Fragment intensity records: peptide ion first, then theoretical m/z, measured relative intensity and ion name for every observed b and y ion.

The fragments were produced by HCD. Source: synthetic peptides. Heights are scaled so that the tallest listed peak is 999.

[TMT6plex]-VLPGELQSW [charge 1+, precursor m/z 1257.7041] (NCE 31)
205.097:20 (y1)
292.129:20 (y2)
329.239:809 (b1)
420.188:30 (y3)
442.323:999 (b2)
539.375:30 (b3)
596.397:60 (b4)
725.440:370 (b5)
816.389:260 (y7)
838.524:150 (b6)
929.473:70 (y8)
966.582:120 (b7)
1053.614:60 (b8)

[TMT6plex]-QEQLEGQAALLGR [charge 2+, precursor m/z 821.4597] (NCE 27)
175.119:411 (y1)
232.140:366 (y2)
345.224:233 (y3)
358.229:932 (b1)
458.309:155 (y4)
487.271:921 (b2)
529.346:111 (y5)
600.383:189 (y6)
615.330:466 (b3)
728.414:433 (b4)
785.463:999 (y8)
857.457:721 (b5)
914.505:411 (y9)
1027.589:222 (y10)
1042.537:122 (b7)
1113.574:111 (b8)
1155.648:311 (y11)
1184.611:222 (b9)
1284.691:278 (y12)
1297.695:111 (b10)
1467.800:55 (b12)

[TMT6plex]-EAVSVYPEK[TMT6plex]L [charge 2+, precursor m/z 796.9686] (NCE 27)
359.213:350 (b1)
430.250:340 (b2)
489.360:260 (y2)
529.318:599 (b3)
616.350:230 (b4)
618.402:20 (y3)
715.455:999 (y4)
731.421:490 (b9++)
878.518:769 (y5)
977.587:90 (y6)
1064.619:290 (y7)
1104.578:70 (b8)
1163.687:100 (y8)
1234.724:100 (y9)

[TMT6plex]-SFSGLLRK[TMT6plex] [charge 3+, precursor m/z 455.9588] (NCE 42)
266.692:20 (y2++)
317.202:250 (b1)
323.234:20 (y3++)
376.276:639 (y1)
408.287:20 (y5++)
451.803:60 (y6++)
464.271:220 (b2)
495.800:50 (b7++)
525.337:110 (y7++)
532.377:20 (y2)
551.303:260 (b3)
608.324:999 (b4)
721.408:320 (b5)
815.566:20 (y5)
834.492:80 (b6)
902.598:30 (y6)

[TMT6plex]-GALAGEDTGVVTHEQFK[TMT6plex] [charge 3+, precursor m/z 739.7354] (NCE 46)
120.081:40 (immonium F)
287.192:240 (b1)
358.229:759 (b2)
376.276:539 (y1)
459.256:40 (y5++)
471.313:999 (b3)
523.344:420 (y2)
542.350:889 (b4)
599.371:579 (b5)
651.403:280 (y3)
728.414:380 (b6)
780.445:290 (y4)
843.441:749 (b7)
917.504:90 (y5)
944.489:200 (b8)
1001.510:599 (b9)
1018.552:40 (y6)
1100.578:130 (b10)
1117.620:20 (y7)
1199.647:40 (b11)

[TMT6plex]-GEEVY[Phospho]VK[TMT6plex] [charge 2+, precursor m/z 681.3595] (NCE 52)
287.192:490 (b1)
376.276:470 (y1)
416.234:779 (b2)
475.344:140 (y2)
545.277:999 (b3)
644.345:320 (b4)
718.374:20 (y3)
887.375:30 (b5)

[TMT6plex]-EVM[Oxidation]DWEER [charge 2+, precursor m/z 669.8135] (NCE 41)
175.119:806 (y1)
304.162:840 (y2)
359.213:659 (b1)
433.204:57 (y3)
458.281:318 (b2)
605.317:34 (b3)
619.283:999 (y4)
720.344:148 (b4)
734.310:114 (y5)
906.423:23 (b5)
1035.465:11 (b6)

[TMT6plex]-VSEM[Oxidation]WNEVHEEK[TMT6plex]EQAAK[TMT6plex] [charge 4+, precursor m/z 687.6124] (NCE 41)
329.239:270 (b1)
376.276:370 (y1)
416.271:190 (b2)
447.313:410 (y2)
509.956:340 (y9+++)
518.350:400 (y3)
545.313:669 (b3)
566.858:310 (y6++)
631.379:460 (y7++)
646.409:240 (y4)
692.349:500 (b4)
695.901:979 (y8++)
764.430:999 (y9++)
775.451:210 (y5)
813.964:260 (y10++)
935.507:90 (y12++)
992.471:80 (b6)
1121.513:110 (b7)